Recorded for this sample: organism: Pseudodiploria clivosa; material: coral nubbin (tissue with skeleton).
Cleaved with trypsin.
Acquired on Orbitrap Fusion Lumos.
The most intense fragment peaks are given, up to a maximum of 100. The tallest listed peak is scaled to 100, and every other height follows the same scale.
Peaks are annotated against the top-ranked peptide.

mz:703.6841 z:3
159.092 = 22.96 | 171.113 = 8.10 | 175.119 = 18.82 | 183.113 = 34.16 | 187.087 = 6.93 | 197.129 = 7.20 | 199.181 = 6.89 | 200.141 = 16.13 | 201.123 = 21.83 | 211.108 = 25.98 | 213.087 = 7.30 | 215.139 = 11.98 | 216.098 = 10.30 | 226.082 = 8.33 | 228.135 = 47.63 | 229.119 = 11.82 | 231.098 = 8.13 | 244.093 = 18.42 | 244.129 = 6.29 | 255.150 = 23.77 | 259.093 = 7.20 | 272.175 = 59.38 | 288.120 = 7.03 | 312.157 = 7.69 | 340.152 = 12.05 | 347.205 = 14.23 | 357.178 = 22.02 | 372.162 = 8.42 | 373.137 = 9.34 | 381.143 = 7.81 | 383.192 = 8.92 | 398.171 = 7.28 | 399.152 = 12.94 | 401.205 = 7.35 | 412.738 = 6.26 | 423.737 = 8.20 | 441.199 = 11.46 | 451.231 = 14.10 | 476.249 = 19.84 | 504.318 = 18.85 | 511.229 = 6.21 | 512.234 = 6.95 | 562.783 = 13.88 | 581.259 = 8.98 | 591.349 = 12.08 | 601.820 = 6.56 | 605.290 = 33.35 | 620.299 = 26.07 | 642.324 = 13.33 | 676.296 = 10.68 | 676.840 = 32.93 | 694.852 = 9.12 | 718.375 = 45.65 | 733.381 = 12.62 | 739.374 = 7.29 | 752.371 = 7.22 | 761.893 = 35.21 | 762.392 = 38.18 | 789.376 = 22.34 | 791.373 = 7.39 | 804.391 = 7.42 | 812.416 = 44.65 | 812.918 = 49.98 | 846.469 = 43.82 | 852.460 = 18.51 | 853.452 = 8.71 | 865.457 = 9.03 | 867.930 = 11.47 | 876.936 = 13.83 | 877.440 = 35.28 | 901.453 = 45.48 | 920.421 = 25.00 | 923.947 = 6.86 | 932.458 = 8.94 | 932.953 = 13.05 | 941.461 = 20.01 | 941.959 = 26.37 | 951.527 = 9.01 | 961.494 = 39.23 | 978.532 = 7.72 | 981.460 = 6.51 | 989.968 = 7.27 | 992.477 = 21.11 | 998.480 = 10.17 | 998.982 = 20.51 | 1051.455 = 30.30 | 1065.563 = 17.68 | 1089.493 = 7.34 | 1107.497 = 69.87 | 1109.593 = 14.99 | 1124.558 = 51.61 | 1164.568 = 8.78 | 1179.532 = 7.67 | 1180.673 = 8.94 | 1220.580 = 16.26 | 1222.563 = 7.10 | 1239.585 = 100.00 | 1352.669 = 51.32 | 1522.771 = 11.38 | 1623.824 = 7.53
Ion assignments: none
Possible identities: unidentified
Measured neutral mass: 2108.030 Da